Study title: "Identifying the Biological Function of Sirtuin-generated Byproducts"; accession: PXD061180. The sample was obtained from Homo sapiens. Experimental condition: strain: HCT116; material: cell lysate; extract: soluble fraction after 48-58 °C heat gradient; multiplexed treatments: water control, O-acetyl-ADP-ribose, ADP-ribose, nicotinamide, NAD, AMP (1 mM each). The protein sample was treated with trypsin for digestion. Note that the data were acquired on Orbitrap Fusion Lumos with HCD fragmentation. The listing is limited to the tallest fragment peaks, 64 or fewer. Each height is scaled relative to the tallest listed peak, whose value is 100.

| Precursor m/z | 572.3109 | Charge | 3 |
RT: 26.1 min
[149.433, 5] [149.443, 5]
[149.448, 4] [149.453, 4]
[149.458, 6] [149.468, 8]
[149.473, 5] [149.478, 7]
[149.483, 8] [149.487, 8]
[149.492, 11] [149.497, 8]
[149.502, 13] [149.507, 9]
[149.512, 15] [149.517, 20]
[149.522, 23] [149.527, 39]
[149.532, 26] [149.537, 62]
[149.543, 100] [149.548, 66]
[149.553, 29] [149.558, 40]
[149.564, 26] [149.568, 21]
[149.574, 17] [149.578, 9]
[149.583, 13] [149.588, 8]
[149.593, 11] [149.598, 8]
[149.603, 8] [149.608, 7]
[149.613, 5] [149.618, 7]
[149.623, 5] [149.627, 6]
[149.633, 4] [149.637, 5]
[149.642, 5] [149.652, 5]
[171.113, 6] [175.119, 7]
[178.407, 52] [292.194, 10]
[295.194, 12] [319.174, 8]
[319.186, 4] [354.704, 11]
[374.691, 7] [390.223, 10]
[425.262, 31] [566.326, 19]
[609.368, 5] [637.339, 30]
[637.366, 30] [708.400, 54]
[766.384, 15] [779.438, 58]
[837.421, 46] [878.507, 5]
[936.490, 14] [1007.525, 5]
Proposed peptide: (tmtpro)-FGGAAAVAEPDHLR
How sure: very strong
Theoretical neutral mass: 1713.9123 Da; Matched intensity: 29%; Bonds covered: 9 of 13; Source protein: Dual specificity protein phosphatase 12 (DUSP12, Q9UNI6); Location: 36-49; Measured neutral mass: 1713.911 Da
Fragment matches:
175.119 → y1
425.262 → y3
637.339 → y5
319.174 → y5^2
766.384 → y6
837.421 → y7
936.490 → y8
1007.525 → y9
566.326 → b3
637.366 → b4
708.400 → b5
779.438 → b6
878.507 → b7
374.691 → y6-18^2
609.368 → a4